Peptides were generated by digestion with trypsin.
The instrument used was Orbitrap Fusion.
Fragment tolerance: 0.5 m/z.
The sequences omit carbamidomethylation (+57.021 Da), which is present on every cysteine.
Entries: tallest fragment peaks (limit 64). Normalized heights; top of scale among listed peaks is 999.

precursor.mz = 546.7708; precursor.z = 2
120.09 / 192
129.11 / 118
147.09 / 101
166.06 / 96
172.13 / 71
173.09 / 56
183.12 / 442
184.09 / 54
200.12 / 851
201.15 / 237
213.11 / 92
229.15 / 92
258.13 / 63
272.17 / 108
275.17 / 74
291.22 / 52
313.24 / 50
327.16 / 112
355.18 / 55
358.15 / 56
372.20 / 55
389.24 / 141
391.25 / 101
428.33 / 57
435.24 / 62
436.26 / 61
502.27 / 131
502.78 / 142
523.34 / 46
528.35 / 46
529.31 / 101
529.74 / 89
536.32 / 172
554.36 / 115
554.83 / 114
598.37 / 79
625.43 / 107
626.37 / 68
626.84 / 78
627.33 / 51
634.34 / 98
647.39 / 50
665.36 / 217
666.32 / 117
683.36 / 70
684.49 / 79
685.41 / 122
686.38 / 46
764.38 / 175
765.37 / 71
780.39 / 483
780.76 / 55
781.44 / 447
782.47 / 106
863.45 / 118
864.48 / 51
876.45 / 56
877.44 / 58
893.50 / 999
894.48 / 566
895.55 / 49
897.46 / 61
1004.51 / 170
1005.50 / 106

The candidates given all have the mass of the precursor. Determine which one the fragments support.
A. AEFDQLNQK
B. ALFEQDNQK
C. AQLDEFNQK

Answer: C

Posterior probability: 0.99
Ions assigned: Imm-F at 120.09, y1-H2O at 129.11, y1 at 147.09, a2 at 172.13, b2-NH3 at 183.12, b2 at 200.12, y2-NH3 at 258.13, y2 at 275.17, b3 at 313.24, y3-NH3 at 372.20, y3 at 389.24, b4 at 428.33, y8-H2O 2+ at 502.27, a5 at 529.31, y4 at 536.32, y5-H2O at 647.39, y5 at 665.36, y5 13C at 666.32, y6 at 780.39, y7-NH3 at 876.45, y7 at 893.50, y7 13C at 894.48, y8-NH3 at 1004.51, y8-NH3 13C at 1005.50